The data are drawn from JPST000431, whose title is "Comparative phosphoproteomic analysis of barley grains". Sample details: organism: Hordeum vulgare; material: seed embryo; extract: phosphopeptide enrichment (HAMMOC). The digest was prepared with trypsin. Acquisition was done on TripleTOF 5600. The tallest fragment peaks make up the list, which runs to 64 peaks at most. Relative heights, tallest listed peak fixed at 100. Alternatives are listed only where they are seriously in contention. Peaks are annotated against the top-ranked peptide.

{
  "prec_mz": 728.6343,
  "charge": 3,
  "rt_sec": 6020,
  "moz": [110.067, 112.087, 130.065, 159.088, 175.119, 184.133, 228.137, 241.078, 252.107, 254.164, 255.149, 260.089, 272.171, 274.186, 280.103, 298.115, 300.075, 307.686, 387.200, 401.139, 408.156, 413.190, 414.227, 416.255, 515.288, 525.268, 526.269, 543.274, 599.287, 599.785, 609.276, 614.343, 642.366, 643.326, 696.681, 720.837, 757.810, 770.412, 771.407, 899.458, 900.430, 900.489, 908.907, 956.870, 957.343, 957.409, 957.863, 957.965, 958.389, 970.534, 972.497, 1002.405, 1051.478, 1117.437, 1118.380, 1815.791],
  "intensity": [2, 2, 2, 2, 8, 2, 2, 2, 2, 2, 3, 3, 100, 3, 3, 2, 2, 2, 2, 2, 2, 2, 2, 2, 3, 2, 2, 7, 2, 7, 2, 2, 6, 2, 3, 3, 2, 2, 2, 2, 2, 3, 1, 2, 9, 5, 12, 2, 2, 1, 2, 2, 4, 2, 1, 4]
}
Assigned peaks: {"175.119": "y1 +R", "272.171": "y2 +P", "387.200": "y3 +D", "642.366": "b5", "770.412": "b6 +Q", "899.458": "b7 +E", "543.274": "b9^2+ +AD", "956.870": "b15^2+", "254.164": "y2-18", "255.149": "y2-17", "525.268": "b4-18", "526.269": "b4-17", "228.137": "int. VQ", "112.087": "Imm-R-17"}
Potential peptides:
1. RKEEVQEADS[Phospho]DEDWDPR - 90%
Mods: phosphorylation on S10
Elemental formula: C86H131N26O39P
Calculated monoisotopic mass: 2182.8804 Da
Mass error: +0.3 ppm
Intensity explained: 55%
Bonds covered: 7 of 16
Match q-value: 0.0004
Measured neutral mass: 2182.881 Da
Residues the ladder does not order: R1-V5, A8-D9, S10-W14